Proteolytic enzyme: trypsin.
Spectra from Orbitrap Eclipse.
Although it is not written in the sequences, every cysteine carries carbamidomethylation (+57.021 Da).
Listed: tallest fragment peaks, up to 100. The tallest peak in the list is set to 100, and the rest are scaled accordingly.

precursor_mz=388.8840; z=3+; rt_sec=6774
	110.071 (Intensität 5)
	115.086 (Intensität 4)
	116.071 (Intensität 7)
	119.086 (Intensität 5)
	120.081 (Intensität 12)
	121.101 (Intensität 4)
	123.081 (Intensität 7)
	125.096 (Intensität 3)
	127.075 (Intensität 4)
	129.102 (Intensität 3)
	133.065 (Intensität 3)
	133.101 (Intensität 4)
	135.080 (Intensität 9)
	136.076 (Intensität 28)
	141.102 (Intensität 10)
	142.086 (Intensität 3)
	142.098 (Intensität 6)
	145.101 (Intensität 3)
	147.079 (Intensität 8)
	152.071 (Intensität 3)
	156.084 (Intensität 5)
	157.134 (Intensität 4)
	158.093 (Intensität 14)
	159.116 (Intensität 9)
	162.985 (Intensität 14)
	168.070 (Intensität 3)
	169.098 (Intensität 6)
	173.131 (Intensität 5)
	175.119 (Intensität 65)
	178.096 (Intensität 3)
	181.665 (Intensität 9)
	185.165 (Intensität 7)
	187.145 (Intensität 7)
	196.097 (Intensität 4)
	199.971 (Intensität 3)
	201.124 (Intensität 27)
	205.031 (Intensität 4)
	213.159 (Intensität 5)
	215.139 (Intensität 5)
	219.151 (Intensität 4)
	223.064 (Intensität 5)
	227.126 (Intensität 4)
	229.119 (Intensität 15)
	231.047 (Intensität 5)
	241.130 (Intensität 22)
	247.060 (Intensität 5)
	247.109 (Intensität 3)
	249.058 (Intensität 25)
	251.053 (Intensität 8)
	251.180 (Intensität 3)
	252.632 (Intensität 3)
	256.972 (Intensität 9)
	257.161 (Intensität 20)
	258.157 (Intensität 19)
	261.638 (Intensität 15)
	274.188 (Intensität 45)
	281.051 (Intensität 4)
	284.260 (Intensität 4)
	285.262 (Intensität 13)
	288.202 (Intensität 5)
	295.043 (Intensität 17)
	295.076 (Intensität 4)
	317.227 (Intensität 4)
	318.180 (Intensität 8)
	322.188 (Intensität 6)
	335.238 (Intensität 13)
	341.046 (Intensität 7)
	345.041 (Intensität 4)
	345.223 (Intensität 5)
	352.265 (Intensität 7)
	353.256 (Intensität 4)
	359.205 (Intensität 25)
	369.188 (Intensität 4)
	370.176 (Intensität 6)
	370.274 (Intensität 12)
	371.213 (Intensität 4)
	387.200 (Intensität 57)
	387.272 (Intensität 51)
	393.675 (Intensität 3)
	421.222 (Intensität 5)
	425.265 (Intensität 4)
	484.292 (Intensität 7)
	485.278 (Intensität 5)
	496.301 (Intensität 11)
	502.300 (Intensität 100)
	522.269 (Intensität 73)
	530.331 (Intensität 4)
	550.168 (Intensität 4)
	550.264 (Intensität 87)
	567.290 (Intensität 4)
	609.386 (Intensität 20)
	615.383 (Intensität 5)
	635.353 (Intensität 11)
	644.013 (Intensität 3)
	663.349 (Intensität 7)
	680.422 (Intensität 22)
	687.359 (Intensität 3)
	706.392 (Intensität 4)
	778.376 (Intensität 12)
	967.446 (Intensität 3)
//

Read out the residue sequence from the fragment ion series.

Precursor neutral mass is 1163.630 Da (m/z 388.8840, charge state 3+).

y series, read from the C-terminus, beginning at water plus a proton (19.018):
y1 175.119: +156.101 = R
y2 274.188: +99.069 = V
y3 387.272: +113.084 = L/I
y4 502.300: +115.028 = D
y5 615.383: +113.083 = L/I
Step from the last y ion to MH+: 549.25 = a gap that this step does not resolve

b series, read from the N-terminus, starting from a proton (1.007):
b2 258.157: +257.150 = maybe E + K, or R + T; order not shown
b3 387.200: +129.043 = E
b4 550.264: +163.064 = Y
b5 663.349: +113.085 = L/I
b6 778.376: +115.027 = D
From the last b ion to the whole peptide (MH+, less water): 368.25 = a gap that this step does not resolve

From these steps alone: [gap 257.150]EYLDLVR. Any L could be I.

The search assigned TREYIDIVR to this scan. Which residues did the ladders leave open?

The gap of 257.150 is TR, calculated 257.149.
Whole peptide: calculated 1163.630 Da, measured 1163.630.

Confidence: 0.99
Annotation:
502.300  y4
550.264  b4
522.269  a4
175.119  y1
387.200  b3
387.272  y3
274.188  y2
136.076  imm(Y)
201.124  int ID-CO
359.205  a3
241.130  b2-NH3
257.161  y2-NH3
258.157  b2
229.119  int ID
158.093  y1-NH3
778.376  b6
635.353  a5
484.292  y4-H2O
663.349  b5
185.165  int IV-CO
370.176  b3-NH3
213.159  int IV
485.278  y4-NH3
615.383  y5
369.188  b3-H2O